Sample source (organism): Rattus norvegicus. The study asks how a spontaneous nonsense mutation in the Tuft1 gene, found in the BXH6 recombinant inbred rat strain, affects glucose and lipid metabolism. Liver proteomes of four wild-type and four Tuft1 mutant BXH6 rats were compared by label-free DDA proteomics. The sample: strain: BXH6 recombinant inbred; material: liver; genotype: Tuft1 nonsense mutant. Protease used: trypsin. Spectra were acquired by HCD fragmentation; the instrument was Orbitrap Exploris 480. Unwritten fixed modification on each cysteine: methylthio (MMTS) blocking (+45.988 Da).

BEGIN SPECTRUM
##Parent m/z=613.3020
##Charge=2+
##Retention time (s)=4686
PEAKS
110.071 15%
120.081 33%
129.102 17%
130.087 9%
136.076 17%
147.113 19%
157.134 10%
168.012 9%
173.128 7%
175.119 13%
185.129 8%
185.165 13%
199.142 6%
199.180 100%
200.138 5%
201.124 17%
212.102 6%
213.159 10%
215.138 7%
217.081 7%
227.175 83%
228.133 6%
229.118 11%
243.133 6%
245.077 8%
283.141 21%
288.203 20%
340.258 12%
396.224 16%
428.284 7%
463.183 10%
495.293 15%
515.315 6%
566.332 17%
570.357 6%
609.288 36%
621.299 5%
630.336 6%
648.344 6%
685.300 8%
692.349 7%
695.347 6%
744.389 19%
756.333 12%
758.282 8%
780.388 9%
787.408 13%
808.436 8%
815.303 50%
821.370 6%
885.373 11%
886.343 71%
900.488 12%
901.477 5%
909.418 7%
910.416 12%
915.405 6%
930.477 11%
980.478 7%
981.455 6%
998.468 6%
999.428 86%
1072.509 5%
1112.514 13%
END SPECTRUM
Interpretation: ILLAGCPSYDK
Conf.: 99%
PTMs: only the fixed ones
Elemental formula: C54H88N12O16S2
Calculated monoisotopic mass: 1224.5883 Da
Share of listed intensity explained: 53%
Bond coverage: 7 of 10
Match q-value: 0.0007
From protein: Bifunctional UDP-N-acetylglucosamine 2-epimerase/N-acetylmannosamine kinase (Gne, O35826)
Position in protein: 178-188
Identified fragments: a2 199.18; y9 999.43; b2 227.18; y8 886.34; y7 815.30; y5 609.29; y1 147.11; y1-H2O 129.10; Imm-Y 136.08; y10 1112.51; b3 340.26; int PSYD 463.18; int LA-CO 157.13; y1-NH3 130.09; int LA 185.13; y6 758.28